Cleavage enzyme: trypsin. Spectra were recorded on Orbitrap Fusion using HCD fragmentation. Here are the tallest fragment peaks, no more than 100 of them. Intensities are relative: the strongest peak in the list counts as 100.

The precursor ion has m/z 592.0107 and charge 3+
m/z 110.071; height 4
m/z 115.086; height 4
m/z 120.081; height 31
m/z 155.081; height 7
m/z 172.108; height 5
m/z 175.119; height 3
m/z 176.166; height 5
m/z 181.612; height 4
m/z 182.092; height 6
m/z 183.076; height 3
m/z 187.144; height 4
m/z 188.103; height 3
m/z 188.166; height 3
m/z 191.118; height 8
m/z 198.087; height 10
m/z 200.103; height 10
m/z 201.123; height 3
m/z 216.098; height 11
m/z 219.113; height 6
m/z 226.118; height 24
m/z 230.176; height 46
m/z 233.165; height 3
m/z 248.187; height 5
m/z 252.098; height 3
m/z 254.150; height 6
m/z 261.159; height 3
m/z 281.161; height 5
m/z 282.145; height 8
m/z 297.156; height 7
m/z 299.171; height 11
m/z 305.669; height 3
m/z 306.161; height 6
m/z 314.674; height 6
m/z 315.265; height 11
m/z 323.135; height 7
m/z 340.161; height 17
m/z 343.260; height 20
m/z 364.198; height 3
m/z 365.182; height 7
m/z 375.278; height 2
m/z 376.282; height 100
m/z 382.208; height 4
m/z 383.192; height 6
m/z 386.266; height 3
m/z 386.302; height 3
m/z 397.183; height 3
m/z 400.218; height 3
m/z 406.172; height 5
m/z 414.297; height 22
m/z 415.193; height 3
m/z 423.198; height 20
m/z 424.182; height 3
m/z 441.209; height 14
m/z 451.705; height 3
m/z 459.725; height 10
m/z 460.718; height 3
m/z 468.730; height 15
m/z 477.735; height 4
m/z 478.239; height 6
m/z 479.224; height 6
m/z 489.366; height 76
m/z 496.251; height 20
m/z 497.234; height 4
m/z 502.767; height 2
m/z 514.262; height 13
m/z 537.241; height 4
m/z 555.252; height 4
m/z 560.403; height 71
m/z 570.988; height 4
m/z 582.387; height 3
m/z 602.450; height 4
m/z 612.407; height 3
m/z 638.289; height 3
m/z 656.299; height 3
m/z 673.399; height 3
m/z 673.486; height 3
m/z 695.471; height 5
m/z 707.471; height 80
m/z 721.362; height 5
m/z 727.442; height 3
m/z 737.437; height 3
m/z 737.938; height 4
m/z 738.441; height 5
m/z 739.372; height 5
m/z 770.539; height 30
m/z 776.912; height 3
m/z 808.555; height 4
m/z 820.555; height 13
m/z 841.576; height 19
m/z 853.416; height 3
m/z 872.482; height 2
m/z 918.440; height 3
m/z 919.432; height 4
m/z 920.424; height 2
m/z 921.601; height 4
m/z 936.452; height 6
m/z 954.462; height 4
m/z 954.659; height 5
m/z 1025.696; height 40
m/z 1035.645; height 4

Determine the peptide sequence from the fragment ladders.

Taking the precursor at m/z 592.0107 with its charge of 3+, we get a neutral mass of 1773.010 Da.

y series from the C-terminal end, starting value H2O + H+ (19.018):
y1 376.282: +357.264 = K(+229.16)
y2 489.366: +113.084 = L/I
y3 560.403: +71.037 = A
y4 707.471: +147.068 = F
y5 820.555: +113.084 = L/I
y6 921.601: +101.046 = T
y7 1035.645: +114.044 = N
From the last y ion up to MH+: 738.37 = an unresolved gap

For the b series, read from the N-terminus and start from a proton (1.007):
b2 200.103: +199.096 = a gap consistent with A + Q
b3 299.171: +99.068 = V
b4 400.218: +101.047 = T
b5 514.262: +114.044 = N
b7 739.372: +225.110 = a gap consistent with P + Q
b8 853.416: +114.044 = N
b9 954.462: +101.046 = T

Reading, N- to C-terminus: <199.096>VTN<225.110>NTLFALK[TMT6plex] (unresolved stretches are given as masses). Leu and Ile weigh the same, so both are written L.

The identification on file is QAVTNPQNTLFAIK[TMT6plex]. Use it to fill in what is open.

199.096 = QA (calculated 199.096)
225.110 = PQ (calculated 225.111)
Its calculated mass is 1772.999 Da, and the precursor gives 1773.010.

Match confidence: 99%
Marked peaks: 376.282 y(1) | 489.366 y(2) | 560.403 y(3) | 707.471 y(4) | 820.555 y(5) | 921.601 y(6) | 1035.645 y(7) | 200.103 b(2) | 299.171 b(3) | 400.218 b(4) | 514.262 b(5) | 739.372 b(7) | 853.416 b(8) | 954.462 b(9) | 182.092 b(2)-H2O | 183.076 b(2)-NH3 | 281.161 b(3)-H2O | 282.145 b(3)-NH3 | 382.208 b(4)-H2O | 383.192 b(4)-NH3 | 496.251 b(5)-H2O | 497.234 b(5)-NH3 | 721.362 b(7)-H2O | 936.452 b(9)-H2O | 172.108 a(2) | 188.103 int TN-CO | 191.118 int FA-CO | 198.087 int TN-H2O | 201.123 int VT | 216.098 int TN | 219.113 int FA | 226.118 int PQ | 233.165 int LF-CO | 261.159 int LF | 340.161 int NPQ | 441.209 int TNPQ | 120.081 imm F